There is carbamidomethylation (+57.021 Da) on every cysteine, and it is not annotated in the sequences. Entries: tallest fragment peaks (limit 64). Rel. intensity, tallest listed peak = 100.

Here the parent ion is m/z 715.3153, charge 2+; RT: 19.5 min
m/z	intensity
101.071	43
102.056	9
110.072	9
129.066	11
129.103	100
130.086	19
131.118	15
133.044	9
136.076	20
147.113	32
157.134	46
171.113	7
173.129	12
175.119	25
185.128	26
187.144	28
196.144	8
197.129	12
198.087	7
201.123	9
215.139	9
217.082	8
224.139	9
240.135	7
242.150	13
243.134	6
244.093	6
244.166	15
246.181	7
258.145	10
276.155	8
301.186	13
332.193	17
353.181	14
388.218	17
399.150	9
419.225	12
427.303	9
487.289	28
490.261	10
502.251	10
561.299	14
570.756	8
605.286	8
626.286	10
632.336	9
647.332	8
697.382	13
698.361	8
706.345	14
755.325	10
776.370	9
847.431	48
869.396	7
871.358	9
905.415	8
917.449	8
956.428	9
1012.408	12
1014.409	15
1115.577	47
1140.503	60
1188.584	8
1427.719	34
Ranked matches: {"AIECSYTSADGQK": "very high, 99%"}
Precursor mass error: -2.1 ppm
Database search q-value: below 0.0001
Measured neutral mass: 1428.616 Da
Order taken from the database: A1-I2, E3-C4, S8-D10, G11-Q12
Identified fragments:
| m/z | ion |
|---|---|
| 101.071 | immonium Q |
| 102.056 | immonium E |
| 129.103 | y1-H2O |
| 130.086 | y1-NH3 |
| 133.044 | immonium C(cam) |
| 136.076 | immonium Y |
| 147.113 | y1 |
| 157.134 | a2 |
| 185.128 | b2 |
| 258.145 | y2-NH3 |
| 332.193 | y3 |
| 605.286 | y6 |
| 706.345 | y7 |
| 869.396 | y8 |
| 956.428 | y9 |
Probable co-eluting peptide: QLQNVSQAAASGGAK, 2+, precursor 715.37. Ions: b2 242.150, y5 419.225, y6 490.261, y7 561.299, y8 632.336, y10 847.431

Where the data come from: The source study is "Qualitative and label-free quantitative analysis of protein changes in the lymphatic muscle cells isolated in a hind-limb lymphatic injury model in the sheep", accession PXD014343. Material from Ovis aries was analysed. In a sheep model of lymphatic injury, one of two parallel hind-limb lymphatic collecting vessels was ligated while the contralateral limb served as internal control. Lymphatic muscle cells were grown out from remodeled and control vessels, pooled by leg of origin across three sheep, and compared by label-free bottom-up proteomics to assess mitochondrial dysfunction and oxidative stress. The sample: material: primary lymphatic muscle cells (cultured); medium: DMEM high glucose with 10% fetal bovine serum; pooling: cells pooled from three sheep by leg of origin. The digest was prepared with trypsin. MS/MS acquired on Q Exactive.